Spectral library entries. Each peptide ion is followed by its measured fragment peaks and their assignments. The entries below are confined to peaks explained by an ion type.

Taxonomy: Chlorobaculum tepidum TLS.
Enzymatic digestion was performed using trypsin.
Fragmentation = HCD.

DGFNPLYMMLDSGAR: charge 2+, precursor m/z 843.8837
- 1253.60 ... 100 [y11]
- 1043.46 ... 97 [y9]
- 880.40 ... 69 [y8]
- 390.21 ... 61 [y4]
- 749.36 ... 35 [y7]
- 183.15 ... 27 [int PL-CO]
- 1156.55 ... 24 [y10]
- 211.14 ... 23 [int PL]
- 320.12 ... 20 [b3]
- 262.12 ... 18 [int FN]
- 618.32 ... 18 [y6]
- 505.24 ... 15 [y5]
- 514.19 ... 14 [b5-NH3]
- 374.21 ... 12 [int PLY]
- 1368.64 ... 10 [y12 iso1]
- 216.10 ... 9 [int SGA]
- 1367.64 ... 8 [y12]
- 434.17 ... 8 [b4]
- 627.28 ... 8 [b6-NH3]
- 212.10 ... 7 [int NP]
- 373.18 ... 7 [y4-NH3]
- 302.11 ... 6 [b3-H2O]
- 325.19 ... 5 [int NPL]
- 319.14 ... 5 [int GFN]
- 292.13 ... 4 [a3]
- 234.12 ... 4 [int FN-CO]
- 531.22 ... 4 [b5]
- 644.30 ... 4 [b6]
- 1236.58 ... 3 [y11-NH3]
- 636.29 ... 3 [int PLYMM]
- 205.10 ... 3 [int GF]
- 295.11 ... 3 [int YM]
- 303.18 ... 3 [y3]
Estimated confidence: confident, 99%

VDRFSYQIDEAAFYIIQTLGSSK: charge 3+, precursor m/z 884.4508
- 833.47 ... 100 [y8]
- 1395.65 ... 86 [b12]
- 1124.53 ... 74 [b9]
- 896.43 ... 69 [b7]
- 1109.62 ... 66 [y10]
- 1367.65 ... 54 [a12]
- 946.55 ... 54 [y9]
- 720.39 ... 49 [y7]
- 1009.51 ... 48 [b8]
- 662.81 ... 43 [b11++]
- 378.20 ... 43 [y4]
- 592.33 ... 42 [y6]
- 562.77 ... 39 [b9++]
- 491.28 ... 39 [y5]
- 234.14 ... 37 [y2]
- 229.12 ... 35 [int ID]
- 1253.57 ... 34 [b10]
- 311.14 ... 26 [int FY]
Estimated confidence: confident, 99%